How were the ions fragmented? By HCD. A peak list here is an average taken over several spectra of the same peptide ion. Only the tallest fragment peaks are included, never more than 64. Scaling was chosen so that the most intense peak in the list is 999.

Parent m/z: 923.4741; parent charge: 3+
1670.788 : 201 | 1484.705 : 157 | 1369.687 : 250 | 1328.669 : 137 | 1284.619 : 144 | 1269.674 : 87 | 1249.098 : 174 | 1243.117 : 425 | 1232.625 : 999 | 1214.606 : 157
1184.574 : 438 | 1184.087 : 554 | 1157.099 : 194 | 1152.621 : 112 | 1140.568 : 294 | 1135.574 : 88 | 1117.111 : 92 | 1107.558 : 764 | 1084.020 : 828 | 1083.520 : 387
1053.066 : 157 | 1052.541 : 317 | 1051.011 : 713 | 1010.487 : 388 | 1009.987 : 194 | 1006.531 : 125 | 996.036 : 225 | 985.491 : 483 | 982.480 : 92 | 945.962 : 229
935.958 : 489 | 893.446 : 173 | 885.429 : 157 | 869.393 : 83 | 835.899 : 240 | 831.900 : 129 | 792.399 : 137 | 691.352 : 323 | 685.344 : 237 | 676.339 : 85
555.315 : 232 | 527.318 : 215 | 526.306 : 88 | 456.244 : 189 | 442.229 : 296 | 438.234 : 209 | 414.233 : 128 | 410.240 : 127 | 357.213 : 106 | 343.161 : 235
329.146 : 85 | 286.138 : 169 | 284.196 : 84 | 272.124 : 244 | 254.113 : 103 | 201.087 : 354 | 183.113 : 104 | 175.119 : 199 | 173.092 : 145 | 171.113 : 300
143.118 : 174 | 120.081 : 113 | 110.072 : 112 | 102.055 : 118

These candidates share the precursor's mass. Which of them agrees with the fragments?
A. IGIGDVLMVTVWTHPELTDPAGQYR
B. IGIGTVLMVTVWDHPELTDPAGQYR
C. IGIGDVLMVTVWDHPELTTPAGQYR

C
Matched b and y fragment ions: 17 for A, 6 for B and 23 for C.

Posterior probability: 0.99
Fragment assignments: E immonium (102.055), H immonium (110.072), a2 (143.118), b2 (171.113), y1 (175.119), internal-GDV (272.124), b3 (284.196), internal-IGD (286.138), internal-GIGD (343.161), b5-H2O (438.234), b5 (456.244), a6 (527.318), b6 (555.315), y12-H2O²⁺ (676.339), y12²⁺ (685.344), y6 (691.352), y7 (792.399), y14²⁺ (835.899), y15²⁺ (885.429), y8 (893.446), y16²⁺ (935.958), y17²⁺ (985.491), y9 (1006.531), y18²⁺ (1051.011), y19²⁺ (1107.558), y10 (1135.574), y21²⁺ (1214.606), y11 (1232.625), y22²⁺ (1243.117), y12 (1369.687), y13 (1484.705), y14 (1670.788)